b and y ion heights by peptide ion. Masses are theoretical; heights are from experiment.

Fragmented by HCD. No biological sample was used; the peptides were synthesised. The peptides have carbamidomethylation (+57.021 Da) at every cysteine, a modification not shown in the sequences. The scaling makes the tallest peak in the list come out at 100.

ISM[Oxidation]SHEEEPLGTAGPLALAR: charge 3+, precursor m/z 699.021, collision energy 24
175.119; 2.0% y(1) / 201.123; 2.0% b(2) / 246.156; 4.0% y(2) / 320.711; 25.0% y(6)(2+) / 349.221; 8.0% y(7)(2+) / 359.240; 6.0% y(3) / 384.740; 4.0% y(8)(2+) / 430.277; 9.0% y(4) / 435.264; 5.0% y(9)(2+) / 463.775; 4.0% y(10)(2+)
480.192; 4.0% b(8)(2+) / 528.719; 48.0% b(9)(2+) / 543.361; 3.0% y(5) / 568.843; 18.0% y(12)(2+) / 585.261; 11.0% b(10)(2+) / 613.772; 14.0% b(11)(2+) / 640.414; 51.0% y(6) / 664.295; 23.0% b(12)(2+) / 697.436; 100.0% y(7) / 699.814; 9.0% b(13)(2+)
701.292; 2.0% b(6) / 728.325; 11.0% b(14)(2+) / 768.473; 37.0% y(8) / 830.335; 5.0% b(7) / 869.520; 12.0% y(9) / 926.542; 38.0% y(10) / 947.970; 1.0% y(18)(2+) / 959.378; 32.0% b(8) / 991.486; 1.0% y(19)(2+) / 1039.626; 3.0% y(11)
1056.430; 4.0% b(9) / 1169.514; 11.0% b(10) / 1226.536; 7.0% b(11) / 1327.583; 2.0% b(12) / 1398.621; 1.0% b(13) / 1455.642; 4.0% b(14)

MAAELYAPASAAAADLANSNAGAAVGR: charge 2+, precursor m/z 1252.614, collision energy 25
175.119; 1.0% y(1) / 232.140; 16.0% y(2) / 331.209; 5.0% y(3) / 402.246; 8.0% y(4) / 403.165; 7.0% b(4) / 516.249; 10.0% b(5) / 530.305; 6.0% y(6) / 601.342; 4.0% y(7) / 679.312; 21.0% b(6) / 715.385; 5.0% y(8)
750.349; 38.0% b(7) / 802.417; 6.0% y(9) / 877.943; 18.0% y(20)(2+) / 913.461; 9.0% y(21)(2+) / 916.460; 11.0% y(10) / 918.439; 2.0% b(9) / 987.497; 15.0% y(11) / 994.993; 6.0% y(22)(2+) / 1005.471; 6.0% b(10) / 1051.535; 2.0% y(23)(2+)
1076.508; 6.0% b(11) / 1100.581; 10.0% y(12) / 1147.545; 6.0% b(12) / 1151.575; 2.0% y(25)(2+) / 1215.608; 16.0% y(13) / 1218.582; 2.0% b(13) / 1286.645; 18.0% y(14) / 1289.620; 2.0% b(14) / 1357.682; 18.0% y(15) / 1428.719; 19.0% y(16)
1499.756; 8.0% y(17) / 1517.730; 4.0% b(16) / 1586.788; 9.0% y(18) / 1657.825; 2.0% y(19) / 1754.878; 100.0% y(20) / 1825.915; 27.0% y(21) / 1988.978; 7.0% y(22)

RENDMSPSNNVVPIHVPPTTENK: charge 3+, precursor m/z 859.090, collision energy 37
147.113; 12.0% y(1) / 261.156; 8.0% y(2) / 443.237; 6.0% y(8)(2+) / 491.246; 9.0% y(4) / 515.221; 23.0% b(4) / 573.236; 19.0% b(10)(2+) / 622.770; 8.0% b(11)(2+) / 646.261; 14.0% b(5) / 689.346; 13.0% y(6) / 733.293; 42.0% b(6)
786.399; 100.0% y(7) / 885.468; 10.0% y(8) / 917.378; 8.0% b(8) / 1031.421; 17.0% b(9) / 1145.464; 22.0% b(10) / 1232.663; 8.0% y(11) / 1244.532; 10.0% b(11) / 1343.601; 10.0% b(12) / 1553.738; 6.0% b(14)

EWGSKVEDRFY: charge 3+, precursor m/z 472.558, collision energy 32
182.081; 53.0% y(1) / 243.129; 5.0% y(3)(2+) / 329.150; 3.0% y(2) / 478.745; 28.0% y(7)(2+) / 485.251; 20.0% y(3) / 522.261; 16.0% y(8)(2+) / 550.772; 67.0% y(9)(2+) / 600.278; 37.0% y(4) / 643.812; 6.0% y(10)(2+) / 729.320; 93.0% y(5)
828.389; 100.0% y(6) / 956.484; 6.0% y(7)

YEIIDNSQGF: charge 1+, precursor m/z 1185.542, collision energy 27
166.086; 5.0% y(1) / 293.113; 16.0% b(2) / 351.166; 14.0% y(3) / 406.197; 100.0% b(3) / 438.198; 11.0% y(4) / 519.281; 14.0% b(4) / 552.241; 9.0% y(5) / 634.308; 24.0% b(5) / 667.268; 10.0% y(6) / 748.351; 16.0% b(6)
780.352; 20.0% y(7) / 835.383; 35.0% b(7) / 963.442; 10.0% b(8) / 1020.463; 10.0% b(9)

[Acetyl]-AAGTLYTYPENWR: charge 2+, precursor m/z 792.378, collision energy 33
175.119; 17.0% y(1) / 185.092; 24.0% b(2) / 242.114; 41.0% b(3) / 343.161; 55.0% b(4) / 361.198; 8.0% y(2) / 432.704; 2.0% y(6)(2+) / 456.245; 16.0% b(5) / 475.241; 15.0% y(3) / 604.284; 3.0% y(4) / 701.337; 100.0% y(5)
720.356; 2.0% b(7) / 864.400; 47.0% y(6) / 965.448; 69.0% y(7) / 1128.511; 76.0% y(8) / 1241.595; 20.0% y(9) / 1342.643; 3.0% y(10) / 1399.664; 2.0% y(11)

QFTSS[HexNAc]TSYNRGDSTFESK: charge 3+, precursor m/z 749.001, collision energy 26
147.113; 3.0% y(1) / 234.145; 34.0% y(2) / 276.134; 35.0% b(2) / 363.187; 5.0% y(3) / 377.182; 10.0% b(3) / 652.299; 8.0% y(11)(2+) / 695.815; 19.0% y(12)(2+) / 698.336; 19.0% y(6) / 746.339; 33.0% y(13)(2+) / 891.395; 10.0% y(14)(2+)
934.911; 26.0% y(15)(2+) / 985.435; 100.0% y(16)(2+) / 1058.969; 9.0% y(17)(2+)

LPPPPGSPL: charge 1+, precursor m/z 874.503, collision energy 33
211.144; 14.0% b(2) / 229.155; 11.0% y(2) / 308.197; 10.0% b(3) / 316.187; 3.0% y(3) / 405.250; 6.0% b(4) / 470.261; 14.0% y(5) / 559.324; 2.0% b(6) / 567.314; 98.0% y(6) / 646.356; 10.0% b(7) / 664.366; 100.0% y(7)
743.409; 3.0% b(8) / 761.419; 52.0% y(8)

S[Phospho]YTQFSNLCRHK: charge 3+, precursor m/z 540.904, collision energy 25
147.113; 14.0% y(1) / 284.172; 2.0% y(2) / 300.655; 2.0% y(4)(2+) / 331.069; 10.0% b(2) / 357.197; 4.0% y(5)(2+) / 414.219; 3.0% y(6)(2+) / 432.117; 6.0% b(3) / 440.273; 3.0% y(3) / 457.735; 17.0% y(7)(2+) / 531.269; 53.0% y(8)(2+)
595.298; 51.0% y(9)(2+) / 600.303; 12.0% y(4) / 645.822; 100.0% y(10)(2+) / 713.388; 3.0% y(5) / 727.354; 3.0% y(11)(2+) / 1061.531; 1.0% y(8)

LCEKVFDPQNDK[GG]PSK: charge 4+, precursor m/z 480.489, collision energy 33
147.113; 24.0% y(1) / 166.102; 2.0% y(3)(2+) / 234.145; 27.0% y(2) / 274.122; 16.0% b(2) / 287.171; 2.0% y(4)(2+) / 331.198; 100.0% y(3) / 344.685; 1.0% y(5)(2+) / 389.202; 2.0% b(6)(2+) / 401.706; 1.0% y(6)(2+) / 403.165; 7.0% b(3)
446.715; 18.0% b(7)(2+) / 495.242; 6.0% b(8)(2+) / 514.262; 24.0% y(8)(2+) / 531.260; 6.0% b(4) / 559.271; 4.0% b(9)(2+) / 571.775; 2.0% y(9)(2+) / 573.336; 25.0% y(4) / 602.621; 2.0% y(14)(3+) / 630.328; 14.0% b(5) / 673.806; 1.0% b(11)(2+)
688.362; 15.0% y(5) / 777.396; 11.0% b(6) / 802.405; 24.0% y(6) / 892.423; 30.0% b(7) / 930.464; 3.0% y(7) / 989.476; 2.0% b(8) / 1027.517; 2.0% y(8) / 1117.535; 3.0% b(9)